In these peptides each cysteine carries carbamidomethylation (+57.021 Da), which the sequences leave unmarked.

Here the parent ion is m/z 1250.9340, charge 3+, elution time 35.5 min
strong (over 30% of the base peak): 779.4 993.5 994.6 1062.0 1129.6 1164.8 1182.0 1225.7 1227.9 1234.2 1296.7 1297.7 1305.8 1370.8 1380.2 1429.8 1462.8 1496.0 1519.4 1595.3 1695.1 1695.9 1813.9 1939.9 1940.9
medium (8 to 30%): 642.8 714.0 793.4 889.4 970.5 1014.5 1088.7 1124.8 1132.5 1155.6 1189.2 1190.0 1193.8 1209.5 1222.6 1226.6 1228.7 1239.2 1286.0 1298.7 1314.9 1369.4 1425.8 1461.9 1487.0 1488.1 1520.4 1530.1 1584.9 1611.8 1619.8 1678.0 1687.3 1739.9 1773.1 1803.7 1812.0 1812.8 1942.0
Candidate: RVEDTLN(deam)AIDGVSNVQVSLEDAQATMDVTDTVTDK - tentative, 50% or RVEDTLNAIDGVSN(deam)VQVSLEDAQATMDVTDTVTDK - speculative, 20%
Fragment assignments for the leading candidate:
642.8 b12 2+
779.4 y7
793.4 b15 2+
970.5 y18 2+
993.5 y9
1124.8 y10 or y21-H2O 2+
1225.7 y11
1226.6 y11 iso1
1234.2 y23 2+
1296.7 y12
1297.7 y12 iso1
1370.8 b26-H2O 2+
1461.9 y28 2+
1487.0 b28 2+
1496.0 y14
1519.4 y29 2+
1584.9 b15
1695.1 b32 2+
1739.9 y16
1812.0 b17
1812.8 b17 iso1
1939.9 y18
1940.9 y18 iso1

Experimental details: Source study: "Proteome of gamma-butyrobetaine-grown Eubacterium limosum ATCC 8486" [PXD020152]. The analysed material came from Eubacterium limosum. Proteolysis: trypsin. Source instrument: Orbitrap Fusion. Low-resolution MS/MS; allow 0.5 m/z on fragment masses.